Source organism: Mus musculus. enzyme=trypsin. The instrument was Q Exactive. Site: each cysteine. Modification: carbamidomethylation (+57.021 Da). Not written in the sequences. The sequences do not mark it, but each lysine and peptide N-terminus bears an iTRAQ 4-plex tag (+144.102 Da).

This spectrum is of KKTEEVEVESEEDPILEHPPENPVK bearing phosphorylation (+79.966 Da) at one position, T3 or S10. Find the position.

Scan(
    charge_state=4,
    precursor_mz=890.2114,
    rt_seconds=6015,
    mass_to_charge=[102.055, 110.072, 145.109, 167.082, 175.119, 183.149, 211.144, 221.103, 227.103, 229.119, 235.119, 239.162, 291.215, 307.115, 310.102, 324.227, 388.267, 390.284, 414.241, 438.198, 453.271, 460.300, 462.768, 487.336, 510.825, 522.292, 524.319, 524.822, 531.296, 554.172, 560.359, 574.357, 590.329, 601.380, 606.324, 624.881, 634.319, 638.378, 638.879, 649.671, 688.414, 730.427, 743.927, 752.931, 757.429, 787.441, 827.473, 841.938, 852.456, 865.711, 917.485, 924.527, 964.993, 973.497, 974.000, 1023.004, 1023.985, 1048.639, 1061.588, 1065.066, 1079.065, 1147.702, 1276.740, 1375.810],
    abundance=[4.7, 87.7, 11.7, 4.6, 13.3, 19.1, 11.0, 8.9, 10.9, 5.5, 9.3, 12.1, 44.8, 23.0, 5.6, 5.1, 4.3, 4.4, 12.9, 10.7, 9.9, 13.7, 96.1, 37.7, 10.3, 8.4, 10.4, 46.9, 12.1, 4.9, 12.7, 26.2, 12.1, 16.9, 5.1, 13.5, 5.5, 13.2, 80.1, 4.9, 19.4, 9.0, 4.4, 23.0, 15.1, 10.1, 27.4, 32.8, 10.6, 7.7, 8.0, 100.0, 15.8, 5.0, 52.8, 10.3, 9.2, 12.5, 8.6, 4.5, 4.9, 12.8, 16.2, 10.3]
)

S10, not T3, is consistent with b5²⁺ at 524.822, b6²⁺ at 574.357 and b7²⁺ at 638.879. The modification is on S10: KKTEEVEVES[Phospho]EEDPILEHPPENPVK.

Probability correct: 0.99
Assignments: immonium E = 102.06, immonium H = 110.07, intact tag = 145.11, internal PI-CO = 183.15, internal PI = 211.14, internal PE = 227.10, internal EV = 229.12, internal HP = 235.12, y1 = 291.22, internal PIL = 324.23, y2 = 390.28, y6²⁺ = 414.24, internal PPEN = 438.20, internal PILE = 453.27, b4²⁺ = 460.30, y7²⁺ = 462.77, y3 = 487.34, y8-H2O²⁺ = 522.29, b5²⁺ = 524.82, y8²⁺ = 531.30, b6²⁺ = 574.36, internal PILEH = 590.33, y4 = 601.38, internal PPENPV = 634.32, b7²⁺ = 638.88, b8²⁺ = 688.41, y5 = 730.43, b9-H2O²⁺ = 743.93, b9²⁺ = 752.93, y12²⁺ = 757.43, b10-H3PO4²⁺ = 787.44, y6 = 827.47, prec-H3PO4⁴⁺ = 865.71, y7 = 924.53, b13-H3PO4²⁺ = 974.00, b5 = 1048.64, y8 = 1061.59, b15-H3PO4²⁺ = 1079.07, b6 = 1147.70, b7 = 1276.74, b8 = 1375.81